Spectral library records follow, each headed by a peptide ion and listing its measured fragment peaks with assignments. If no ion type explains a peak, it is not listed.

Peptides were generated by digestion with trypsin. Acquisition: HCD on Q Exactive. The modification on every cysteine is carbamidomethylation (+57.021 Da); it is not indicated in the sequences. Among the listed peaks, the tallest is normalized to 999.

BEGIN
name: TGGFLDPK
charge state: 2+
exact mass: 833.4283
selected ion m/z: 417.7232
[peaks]
70.066 ... 245 = imm. P | 74.061 ... 553 = a(1) | 84.082 ... 145 = imm. K-NH3 | 86.097 ... 221 = imm. L/I | 87.056 ... 16 = internal GG-CO |
101.108 ... 55 = imm. K | 115.051 ... 33 = internal GG | 120.081 ... 279 = imm. F | 129.103 ... 230 = y(1)-H2O | 130.086 ... 51 = y(1)-NH3 |
131.082 ... 196 = a(2) | 147.113 ... 203 = y(1) | 159.077 ... 217 = b(2) | 177.102 ... 88 = internal GF-CO | 198.088 ... 29 = b(3)-H2O |
201.123 ... 13 = internal LD-CO | 205.097 ... 60 = internal GF | 216.098 ... 121 = b(3) | 226.155 ... 166 = y(2)-H2O | 227.139 ... 21 = y(2)-NH3 |
229.119 ... 15 = internal LD | 233.165 ... 17 = internal FL-CO | 244.166 ... 999 = y(2) | 261.160 ... 21 = internal FL | 262.119 ... 48 = internal GGF |
318.182 ... 16 = internal GFL | 335.172 ... 73 = a(4) | 345.156 ... 15 = b(4)-H2O | 359.194 ... 35 = y(3) | 363.168 ... 19 = b(4) |
376.187 ... 22 = internal FLD | 472.278 ... 28 = y(4) | 573.266 ... 14 = b(6)-H2O | 676.367 ... 28 = y(6) | 733.387 ... 33 = y(7)
END
ID confidence: 99%